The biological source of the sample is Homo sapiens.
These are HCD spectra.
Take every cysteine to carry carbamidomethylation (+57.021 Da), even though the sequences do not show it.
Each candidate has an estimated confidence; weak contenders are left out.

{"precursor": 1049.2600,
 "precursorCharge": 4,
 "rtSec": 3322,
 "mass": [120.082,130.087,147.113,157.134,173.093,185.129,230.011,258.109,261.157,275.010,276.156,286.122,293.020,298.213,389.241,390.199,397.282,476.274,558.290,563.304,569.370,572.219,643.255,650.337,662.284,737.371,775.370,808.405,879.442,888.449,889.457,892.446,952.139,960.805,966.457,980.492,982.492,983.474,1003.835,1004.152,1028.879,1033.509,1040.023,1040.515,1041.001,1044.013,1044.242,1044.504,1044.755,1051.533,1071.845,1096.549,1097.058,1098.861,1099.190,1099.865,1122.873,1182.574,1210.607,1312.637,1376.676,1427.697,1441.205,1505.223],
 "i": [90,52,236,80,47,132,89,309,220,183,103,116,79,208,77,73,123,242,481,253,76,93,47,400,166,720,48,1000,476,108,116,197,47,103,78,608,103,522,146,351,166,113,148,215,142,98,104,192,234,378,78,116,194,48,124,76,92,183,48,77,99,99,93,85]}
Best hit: M[Oxidation]AEREIVRDIKEKLCYVALDFEQEMAMAASSSSLEK
Estimated confidence: low
Other possibilities: MAEREIVRDIKEKLCYVALDFEQEMAM[Oxidation]AASSSSLEK (very low); MAEREIVRDIKEKLCYVALDFEQEM[Oxidation]AMAASSSSLEK (very low)
Peak identities for the leading candidate: 120.082 (imm(F)), 130.087 (y1-NH3+), 147.113 (y1+), 276.156 (y2+), 389.241 (y3+), 476.274 (y4+), 563.304 (y5+), 650.337 (y6+), 737.371 (y7+), 808.405 (y8+), 879.442 (y9+), 1044.755 (p-H2O++++)